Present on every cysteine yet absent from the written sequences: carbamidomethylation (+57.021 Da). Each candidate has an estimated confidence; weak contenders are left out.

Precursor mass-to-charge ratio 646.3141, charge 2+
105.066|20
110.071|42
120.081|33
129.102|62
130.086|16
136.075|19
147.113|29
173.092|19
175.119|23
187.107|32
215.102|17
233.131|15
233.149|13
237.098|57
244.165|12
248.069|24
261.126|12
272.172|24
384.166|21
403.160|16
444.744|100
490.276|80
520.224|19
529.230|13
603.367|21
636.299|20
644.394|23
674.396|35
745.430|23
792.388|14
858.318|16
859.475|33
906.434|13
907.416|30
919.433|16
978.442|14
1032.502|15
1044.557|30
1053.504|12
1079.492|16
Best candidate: SCGQNAALPAFR
Confidence: 99%
Molecular formula: C54H86N18O17S; Theoretical neutral mass: 1290.6139 Da; Precursor error: -0.2 ppm; Intensity explained: 29%; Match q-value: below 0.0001; Source protein: IgGFc-binding protein (FCGBP, Q9Y6R7); Position in protein: 893-904; Protein's organism: Homo sapiens; Specificity: one end was not made by the enzyme
Peaks accounted for: 175.119 y1 | 490.276 y4 | 603.367 y5 | 674.396 y6 | 745.430 y7 | 859.475 y8 | 1044.557 y10 | 248.069 b2 | 120.081 immonium F

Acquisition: Organism: Homo sapiens. Sample conditions: material: tracheal aspirate; clinical group: intubated premature infant with lung injury. Proteolytic enzyme: trypsin. The mass spectrometer used was Q Exactive, with HCD as the fragmentation method.